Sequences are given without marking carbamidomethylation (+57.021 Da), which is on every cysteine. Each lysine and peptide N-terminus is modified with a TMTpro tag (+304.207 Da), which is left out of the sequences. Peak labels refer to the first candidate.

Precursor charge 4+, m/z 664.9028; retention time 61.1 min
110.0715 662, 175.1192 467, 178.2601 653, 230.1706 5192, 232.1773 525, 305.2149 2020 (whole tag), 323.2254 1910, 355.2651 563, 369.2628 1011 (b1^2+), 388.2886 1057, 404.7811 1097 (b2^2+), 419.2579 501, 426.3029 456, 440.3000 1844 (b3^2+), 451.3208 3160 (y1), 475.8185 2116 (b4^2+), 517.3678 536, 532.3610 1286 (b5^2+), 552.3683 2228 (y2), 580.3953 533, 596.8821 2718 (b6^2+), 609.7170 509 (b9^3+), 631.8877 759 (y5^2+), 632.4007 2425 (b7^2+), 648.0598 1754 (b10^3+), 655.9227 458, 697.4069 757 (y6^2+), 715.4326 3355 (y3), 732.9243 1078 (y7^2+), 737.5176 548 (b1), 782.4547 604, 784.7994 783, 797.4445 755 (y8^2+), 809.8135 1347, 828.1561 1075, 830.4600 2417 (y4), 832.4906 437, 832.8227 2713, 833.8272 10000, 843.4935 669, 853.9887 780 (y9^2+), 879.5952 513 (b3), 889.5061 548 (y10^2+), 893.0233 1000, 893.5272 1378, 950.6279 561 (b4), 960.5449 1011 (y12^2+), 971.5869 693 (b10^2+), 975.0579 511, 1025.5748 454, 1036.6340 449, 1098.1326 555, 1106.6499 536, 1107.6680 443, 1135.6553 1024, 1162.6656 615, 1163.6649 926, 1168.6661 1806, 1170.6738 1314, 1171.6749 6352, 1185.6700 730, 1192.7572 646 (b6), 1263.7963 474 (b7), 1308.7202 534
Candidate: KAAALEAMKDYTK (prob. 0.99)
PTMs: only the fixed ones
Molecular formula: C95[13C]28H206N20[15N]8O32S
Monoisotopic mass: 2655.5776 Da
Precursor error: +1.7 ppm
Cleavages seen: 12 of 12
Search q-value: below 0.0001
Species: Mus musculus
Observed mass: 2655.582 Da

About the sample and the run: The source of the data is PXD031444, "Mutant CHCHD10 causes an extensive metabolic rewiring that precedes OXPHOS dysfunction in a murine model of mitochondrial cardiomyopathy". The biological source of the sample is Mus musculus. Proteins were cut into peptides with trypsin. Mass spectrometer Orbitrap Fusion Lumos, fragmentation HCD.